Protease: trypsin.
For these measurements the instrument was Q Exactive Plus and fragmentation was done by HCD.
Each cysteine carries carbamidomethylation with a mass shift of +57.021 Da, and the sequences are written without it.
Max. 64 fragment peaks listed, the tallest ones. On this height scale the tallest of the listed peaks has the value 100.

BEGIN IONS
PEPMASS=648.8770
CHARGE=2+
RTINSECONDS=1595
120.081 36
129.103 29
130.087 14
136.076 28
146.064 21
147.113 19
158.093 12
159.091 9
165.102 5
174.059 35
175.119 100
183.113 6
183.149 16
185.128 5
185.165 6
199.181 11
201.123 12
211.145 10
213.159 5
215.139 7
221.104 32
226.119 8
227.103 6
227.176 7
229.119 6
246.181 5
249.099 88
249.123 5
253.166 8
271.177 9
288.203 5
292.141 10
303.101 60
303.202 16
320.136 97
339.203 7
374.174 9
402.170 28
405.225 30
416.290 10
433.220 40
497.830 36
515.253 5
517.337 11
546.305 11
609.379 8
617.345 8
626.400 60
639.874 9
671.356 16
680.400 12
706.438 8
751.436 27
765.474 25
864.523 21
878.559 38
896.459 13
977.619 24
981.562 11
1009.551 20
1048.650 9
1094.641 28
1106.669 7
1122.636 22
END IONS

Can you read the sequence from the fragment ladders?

The precursor is at m/z 648.8770, its charge is 2+, and its neutral mass is 1295.739 Da.

y series read C-terminus first; origin at water plus a proton (19.018):
y1 175.119: +156.101 = R
y2 288.203: +113.084 = L/I
y ion 626.400: +338.197 = a gap, left open
Step from the last y ion to MH+: 670.35 = a gap, left open

b series | from N-terminus | start H+ (1.007):
b1 174.059: +173.052 = M with the terminal +42.01
b2 303.101: +129.042 = E
b3 402.170: +99.069 = V
b4 515.253: +113.083 = L/I
b5 671.356: +156.103 = R
b7 896.459: +225.103 = a mass that would fit P + Q
b8 1009.551: +113.092 = L/I
b9 1122.636: +113.085 = L/I
Gap between the last b ion and the whole peptide (MH+, less water): 156.10 = R

From these steps alone: [Acetyl]-MEVLR[gap 225.103]LLR. Any L could be I.

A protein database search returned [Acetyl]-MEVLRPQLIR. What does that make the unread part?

PQ weighs 225.111, for the gap of 225.103.
Peptide mass: 1295.738 Da (calculated).

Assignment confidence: firm
Fragment ions:
a1	146.064
y1-NH3	158.093
b1	174.059
y1	175.119
int VL-CO	185.165
int LI-CO	199.181
int EV-CO	201.123
int VL	213.159
int PQ	226.119
int LI	227.176
int EV	229.119
y2-NH3	271.177
y2	288.203
b2	303.101
int PQL	339.203
a3	374.174
b3	402.170
y8^2+	497.830
b4	515.253
y5-NH3	609.379
y5	626.400
precursor-H2O^2+	639.874
b5	671.356
y6-NH3	765.474
y7-NH3	878.559
b7	896.459
y8-NH3	977.619
a8	981.562
b8	1009.551
a9	1094.641
y9-NH3	1106.669
b9	1122.636